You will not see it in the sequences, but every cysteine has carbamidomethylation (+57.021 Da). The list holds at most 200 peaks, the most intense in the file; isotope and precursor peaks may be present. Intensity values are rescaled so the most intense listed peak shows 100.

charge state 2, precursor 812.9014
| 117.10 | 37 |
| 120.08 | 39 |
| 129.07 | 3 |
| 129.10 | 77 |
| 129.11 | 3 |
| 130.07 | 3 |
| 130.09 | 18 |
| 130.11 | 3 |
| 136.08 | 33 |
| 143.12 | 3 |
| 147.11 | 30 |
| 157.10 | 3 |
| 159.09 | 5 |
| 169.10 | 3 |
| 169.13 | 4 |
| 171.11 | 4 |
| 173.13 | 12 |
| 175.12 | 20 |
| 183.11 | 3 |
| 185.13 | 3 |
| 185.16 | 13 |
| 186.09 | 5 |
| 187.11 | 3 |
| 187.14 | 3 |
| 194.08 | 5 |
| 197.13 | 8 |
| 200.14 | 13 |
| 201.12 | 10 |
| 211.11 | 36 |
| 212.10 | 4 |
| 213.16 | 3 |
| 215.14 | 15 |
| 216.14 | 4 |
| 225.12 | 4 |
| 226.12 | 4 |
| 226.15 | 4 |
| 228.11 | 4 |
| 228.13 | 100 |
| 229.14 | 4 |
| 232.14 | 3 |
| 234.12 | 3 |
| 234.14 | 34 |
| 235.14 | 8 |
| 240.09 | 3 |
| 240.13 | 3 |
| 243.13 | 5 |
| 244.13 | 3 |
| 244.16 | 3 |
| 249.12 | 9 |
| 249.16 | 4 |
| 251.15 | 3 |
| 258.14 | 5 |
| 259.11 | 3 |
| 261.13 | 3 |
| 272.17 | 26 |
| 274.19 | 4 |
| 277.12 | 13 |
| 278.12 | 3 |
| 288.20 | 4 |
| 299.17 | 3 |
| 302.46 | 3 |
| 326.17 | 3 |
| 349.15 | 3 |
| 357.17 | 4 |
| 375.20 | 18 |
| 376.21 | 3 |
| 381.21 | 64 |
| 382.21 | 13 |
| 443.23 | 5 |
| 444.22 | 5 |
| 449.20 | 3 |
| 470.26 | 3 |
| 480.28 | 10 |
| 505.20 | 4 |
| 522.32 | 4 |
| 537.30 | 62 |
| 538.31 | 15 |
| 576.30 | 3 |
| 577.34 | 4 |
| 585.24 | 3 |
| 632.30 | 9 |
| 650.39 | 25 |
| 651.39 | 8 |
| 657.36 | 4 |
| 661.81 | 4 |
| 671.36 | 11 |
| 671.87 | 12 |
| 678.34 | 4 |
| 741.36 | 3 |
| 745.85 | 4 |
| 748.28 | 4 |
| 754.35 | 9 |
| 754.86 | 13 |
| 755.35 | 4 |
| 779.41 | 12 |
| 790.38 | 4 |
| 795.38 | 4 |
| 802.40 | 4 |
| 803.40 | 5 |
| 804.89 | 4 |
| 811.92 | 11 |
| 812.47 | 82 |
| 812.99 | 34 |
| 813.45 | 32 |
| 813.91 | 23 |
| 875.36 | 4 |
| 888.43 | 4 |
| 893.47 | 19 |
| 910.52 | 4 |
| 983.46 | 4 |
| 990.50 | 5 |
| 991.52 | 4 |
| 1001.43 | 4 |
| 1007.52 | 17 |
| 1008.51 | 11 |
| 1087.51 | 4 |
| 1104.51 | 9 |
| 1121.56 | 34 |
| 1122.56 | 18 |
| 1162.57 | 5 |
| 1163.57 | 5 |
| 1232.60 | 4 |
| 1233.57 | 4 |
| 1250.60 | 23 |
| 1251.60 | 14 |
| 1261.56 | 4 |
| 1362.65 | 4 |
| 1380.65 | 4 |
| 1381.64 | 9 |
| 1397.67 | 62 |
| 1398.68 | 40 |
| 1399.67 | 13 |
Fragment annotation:
ion	m/z
b2	228.13
y1-H2O	129.10
y3	381.21
y5	537.30
y12	1397.67
y12 iso1	1398.68
imm F	120.08
b2-NH3	211.11
y10	1121.56
y2	234.14
y1	147.11
y6	650.39
y11	1250.60
y8	893.47
y10 iso1	1122.56
y1-NH3	130.09
b3	375.20
y9	1007.52
y5 iso1	538.31
internal EI-CO	215.14
y11 iso1	1251.60
y13-NH3 2+	754.86
y3 iso1	382.21
internal FE	277.12
y12 iso2	1399.67
a2	200.14
y4	480.28
y13-H2O 2+	754.35
y10-NH3	1104.51
internal FE-CO	249.12
internal EI	243.13
y11-NH3	1233.57
y2-H2O	216.14
b2 iso1	229.14
internal EI-H2O	225.12
y11-H2O	1232.60
internal IG	171.11
internal NEI	357.17
y12-NH3	1380.65
internal FE iso1	278.12
internal GV	157.10
b3 iso1	376.21
internal FE-H2O	259.11
internal IG-CO	143.12
Best match: VQFENNNEIGVFSK, secure, 99%
Modifications: none; Molecular formula: C72H109N19O24; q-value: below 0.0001; Protein: Eukaryotic translation initiation factor 6 (100115084, A0A7M6UW44); Residues: 5-18; Species: Nasonia vitripennis; Observed mass: 1623.788 Da; Stretches of unproven order: V1-Q2, N7-E8

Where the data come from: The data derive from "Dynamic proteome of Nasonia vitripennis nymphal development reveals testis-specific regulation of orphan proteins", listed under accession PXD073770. The sample is from Nasonia vitripennis. The peptides result from digestion with trypsin. The data come from Q Exactive HF.